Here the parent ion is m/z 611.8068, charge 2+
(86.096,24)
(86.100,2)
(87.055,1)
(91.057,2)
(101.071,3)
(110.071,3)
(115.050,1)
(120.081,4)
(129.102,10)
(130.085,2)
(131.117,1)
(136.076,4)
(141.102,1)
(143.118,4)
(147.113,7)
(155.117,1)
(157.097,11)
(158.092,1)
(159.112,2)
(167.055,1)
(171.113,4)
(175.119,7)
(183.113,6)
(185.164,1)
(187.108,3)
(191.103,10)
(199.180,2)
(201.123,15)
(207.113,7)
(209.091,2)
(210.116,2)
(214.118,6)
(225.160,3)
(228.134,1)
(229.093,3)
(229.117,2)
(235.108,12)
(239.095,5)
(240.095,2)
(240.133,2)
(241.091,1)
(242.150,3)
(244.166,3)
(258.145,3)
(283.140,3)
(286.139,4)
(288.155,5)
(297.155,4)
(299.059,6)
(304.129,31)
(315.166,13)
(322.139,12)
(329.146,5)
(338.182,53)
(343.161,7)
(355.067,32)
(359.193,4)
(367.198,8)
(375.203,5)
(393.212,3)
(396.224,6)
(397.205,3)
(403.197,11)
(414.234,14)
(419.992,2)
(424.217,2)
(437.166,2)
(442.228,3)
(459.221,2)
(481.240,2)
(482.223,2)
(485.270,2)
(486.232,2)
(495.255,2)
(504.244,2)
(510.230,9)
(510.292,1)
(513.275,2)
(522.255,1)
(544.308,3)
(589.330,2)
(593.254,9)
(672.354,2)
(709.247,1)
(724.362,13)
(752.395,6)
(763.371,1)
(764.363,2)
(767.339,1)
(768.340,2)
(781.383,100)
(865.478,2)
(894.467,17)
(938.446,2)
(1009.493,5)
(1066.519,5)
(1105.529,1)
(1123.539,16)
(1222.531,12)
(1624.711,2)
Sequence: VGGN[Deamidated]LGITGDYR
Confidence in the match: 99%
Chemical formula: C52H83N15O19
Precursor mass error: +0.1 ppm
Explained intensity: 54%
Cleavages seen: 9 of 11
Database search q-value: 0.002
Protein: PEFG-CTERM sorting domain-containing protein (NVIE_013530, A0A060HPV9)
Protein positions: 94-105
Species: Nitrososphaera viennensis
Observed mass: 1221.599 Da
Stretches of unproven order: I7-T8, G9-D10
Fragment annotation: 86.096 is immonium L/I | 87.055 is internal GG-CO | 115.050 is internal GG | 129.102 is a2 | 136.076 is immonium Y | 143.118 is internal LG-CO | 157.097 is b2 | 158.092 is y1-NH3 | 171.113 is internal LG | 175.119 is y1 | 201.123 is internal N[Deamidated]L-CO | 214.118 is b3 | 229.117 is internal N[Deamidated]L | 286.139 is internal GN[Deamidated]L | 329.146 is b4 | 338.182 is y2 | 343.161 is internal GGN[Deamidated]L | 414.234 is a5 | 424.217 is b5-H2O | 437.166 is internal TGDY | 442.228 is b5 | 481.240 is b6-H2O | 482.223 is b6-NH3 | 510.230 is y4 | 724.362 is y6 | 752.395 is b9-H2O | 763.371 is y7-H2O | 764.363 is y7-NH3 | 781.383 is y7 | 894.467 is y8 | 1009.493 is y9 | 1066.519 is y10 | 1105.529 is y11-H2O | 1123.539 is y11

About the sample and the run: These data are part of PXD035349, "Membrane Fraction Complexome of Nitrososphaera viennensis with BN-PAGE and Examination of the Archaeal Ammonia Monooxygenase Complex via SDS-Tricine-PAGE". The sample material stems from Nitrososphaera viennensis EN76. Sample details: strain: EN76; material: membrane fraction; medium: freshwater medium with ammonium chloride and pyruvate; setting: continuous bioreactor culture; extract: n-dodecyl-beta-D-maltoside solubilised membrane proteins, gel bands. The peptides result from digestion with trypsin. For these measurements the instrument was Q Exactive HF. Fragment peaks have been charge-reduced to 1+ wherever their charge could be determined.